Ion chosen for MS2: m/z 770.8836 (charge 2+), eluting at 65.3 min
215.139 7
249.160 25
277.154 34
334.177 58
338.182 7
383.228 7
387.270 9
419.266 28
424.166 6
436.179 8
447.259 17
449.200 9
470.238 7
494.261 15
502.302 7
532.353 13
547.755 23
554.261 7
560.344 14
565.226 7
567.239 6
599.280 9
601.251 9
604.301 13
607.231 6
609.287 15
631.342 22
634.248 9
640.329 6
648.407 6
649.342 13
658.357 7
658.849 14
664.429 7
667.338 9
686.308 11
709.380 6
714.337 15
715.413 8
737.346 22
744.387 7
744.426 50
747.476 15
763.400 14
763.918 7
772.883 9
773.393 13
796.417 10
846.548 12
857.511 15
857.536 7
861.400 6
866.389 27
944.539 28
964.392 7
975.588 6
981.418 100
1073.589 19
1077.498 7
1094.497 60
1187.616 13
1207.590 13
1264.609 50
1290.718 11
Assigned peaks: 249.160 a2, 277.154 b2, 334.177 b3, 419.266 a4, 447.259 b4, 494.261 y4, 532.353 a5, 547.755 y9 2+, 560.344 b5, 604.301 y10 2+, 609.287 y5, 714.337 y12 2+, 737.346 y6, 866.389 y7, 964.392 y8-NH3, 981.418 y8, 1094.497 y9, 1207.590 y10, 1264.609 y11
Best match: LYGLIDEQDFAEK
Probability correct: 99%
Modified residues: none
Precursor mass error: +4.5 ppm
Matched intensity: 53%
Backbone bonds with an ion: 9 of 12
Residues whose order the peaks leave open: F10-K13

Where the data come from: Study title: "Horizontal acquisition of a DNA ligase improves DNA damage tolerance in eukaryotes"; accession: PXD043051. The sample analysed here came from Adineta vaga. Conditions of this sample: material: whole animal soluble protein extract. The protease used was trypsin. Data acquired on timsTOF Pro.